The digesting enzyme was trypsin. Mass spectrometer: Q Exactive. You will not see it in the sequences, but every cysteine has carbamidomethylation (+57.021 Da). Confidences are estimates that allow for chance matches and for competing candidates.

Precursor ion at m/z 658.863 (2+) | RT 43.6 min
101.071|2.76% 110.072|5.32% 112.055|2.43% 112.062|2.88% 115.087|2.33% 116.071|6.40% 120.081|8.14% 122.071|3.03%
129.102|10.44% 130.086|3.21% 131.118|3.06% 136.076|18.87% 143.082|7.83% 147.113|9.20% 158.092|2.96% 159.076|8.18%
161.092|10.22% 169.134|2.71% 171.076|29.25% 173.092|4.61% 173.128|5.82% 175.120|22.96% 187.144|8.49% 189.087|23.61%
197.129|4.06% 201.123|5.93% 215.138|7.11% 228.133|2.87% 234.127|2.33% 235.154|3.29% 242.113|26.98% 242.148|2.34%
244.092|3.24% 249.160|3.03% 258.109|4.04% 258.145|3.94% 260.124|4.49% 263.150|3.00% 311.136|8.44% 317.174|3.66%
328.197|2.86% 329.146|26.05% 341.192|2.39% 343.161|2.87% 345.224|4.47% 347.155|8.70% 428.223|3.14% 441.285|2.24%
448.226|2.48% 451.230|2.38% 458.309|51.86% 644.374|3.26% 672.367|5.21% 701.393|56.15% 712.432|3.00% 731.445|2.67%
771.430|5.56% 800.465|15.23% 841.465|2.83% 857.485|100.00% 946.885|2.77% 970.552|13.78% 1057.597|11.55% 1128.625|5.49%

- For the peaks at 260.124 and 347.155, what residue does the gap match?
  The observed gap, 87.031, agrees with the residue mass of serine (S), 87.032.

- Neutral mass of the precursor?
  The calculation (m/z − 1.00728) × 2 returns 1315.711 Da.

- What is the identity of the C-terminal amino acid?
  Arginine, i.e. R.

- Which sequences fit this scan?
  1. STASIGVGADIGIR, probability 99%

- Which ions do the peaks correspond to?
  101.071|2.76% [n/a] 110.072|5.32% [n/a] 112.055|2.43% [n/a] 112.062|2.88% [n/a] 115.087|2.33% [n/a] 116.071|6.40% [n/a] 120.081|8.14% [n/a] 122.071|3.03% [n/a]
129.102|10.44% [n/a] 130.086|3.21% [n/a] 131.118|3.06% [n/a] 136.076|18.87% [n/a] 143.082|7.83% [n/a] 147.113|9.20% [n/a] 158.092|2.96% [y1-NH3] 159.076|8.18% [int. AS]
161.092|10.22% [a2] 169.134|2.71% [n/a] 171.076|29.25% [b2-H2O] 173.092|4.61% [int. TA] 173.128|5.82% [int. SI-CO] 175.120|22.96% [y1] 187.144|8.49% [n/a] 189.087|23.61% [b2]
197.129|4.06% [n/a] 201.123|5.93% [int. SI] 215.138|7.11% [n/a] 228.133|2.87% [int. VGA] 234.127|2.33% [n/a] 235.154|3.29% [n/a] 242.113|26.98% [b3-H2O] 242.148|2.34% [n/a]
244.092|3.24% [int. GAD] 249.160|3.03% [n/a] 258.109|4.04% [n/a] 258.145|3.94% [int. SIG] 260.124|4.49% [b3] 263.150|3.00% [n/a] 311.136|8.44% [n/a] 317.174|3.66% [n/a]
328.197|2.86% [y3-NH3] 329.146|26.05% [b4-H2O] 341.192|2.39% [n/a] 343.161|2.87% [int. VGAD] 345.224|4.47% [y3] 347.155|8.70% [b4] 428.223|3.14% [n/a] 441.285|2.24% [y4-NH3]
448.226|2.48% [n/a] 451.230|2.38% [n/a] 458.309|51.86% [y4] 644.374|3.26% [y6] 672.367|5.21% [n/a] 701.393|56.15% [y7] 712.432|3.00% [n/a] 731.445|2.67% [n/a]
771.430|5.56% [n/a] 800.465|15.23% [y8] 841.465|2.83% [n/a] 857.485|100.00% [y9] 946.885|2.77% [n/a] 970.552|13.78% [y10] 1057.597|11.55% [y11] 1128.625|5.49% [y12]

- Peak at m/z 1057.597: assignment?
  The ion y11 gives the peak at m/z 1057.597; it corresponds to the last 11 residues (SIGVGADIGIR), charge 1+.

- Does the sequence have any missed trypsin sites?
  It has none.

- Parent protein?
  Outer membrane protein beta-barrel domain-containing protein (TPE_2783, S5ZXK8, Treponema pedis), residues 195 to 208.

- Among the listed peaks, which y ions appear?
  y1, y3, y4, y6, y7, y8, y9, y10, y11 and y12.